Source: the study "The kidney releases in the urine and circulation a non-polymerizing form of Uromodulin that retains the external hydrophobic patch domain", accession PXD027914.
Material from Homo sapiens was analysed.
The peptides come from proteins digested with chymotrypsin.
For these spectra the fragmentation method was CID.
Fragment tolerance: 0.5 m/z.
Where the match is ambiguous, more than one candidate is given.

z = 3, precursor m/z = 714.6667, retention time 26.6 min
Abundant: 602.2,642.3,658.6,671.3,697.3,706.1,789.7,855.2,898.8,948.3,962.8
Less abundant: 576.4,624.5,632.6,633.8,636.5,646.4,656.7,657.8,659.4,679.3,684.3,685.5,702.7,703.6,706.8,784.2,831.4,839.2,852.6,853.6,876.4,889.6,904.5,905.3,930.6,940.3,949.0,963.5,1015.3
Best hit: SC(cam)SVMHEALHNHYTQKSL
Chance of being right: 0.99
Competing matches: none found
Elemental formula: C90H140N28O29S2
Monoisotopic mass: 2140.9782 Da
Matched intensity: 55%
Observed mass: 2140.978 Da
Stretches of unproven order: S1-C2, H6-E7, A8-L9, H10-N11, T14-Q15
Annotation:
ion	m/z
y5	576.4
y16(3+)	632.6
b11(2+)	633.8
b16(3+)	642.3
y11(2+)	656.7
b17(3+)	671.3
b6-18	684.3
b12(2+)	702.7
b13(2+)	784.2
y13(2+)	789.7
b7	831.4
y14(2+)	855.2
y7	876.4
b15(2+)	898.8
y15(2+)	904.5
y16(2+)	948.3
b16(2+)	962.8
b9	1015.3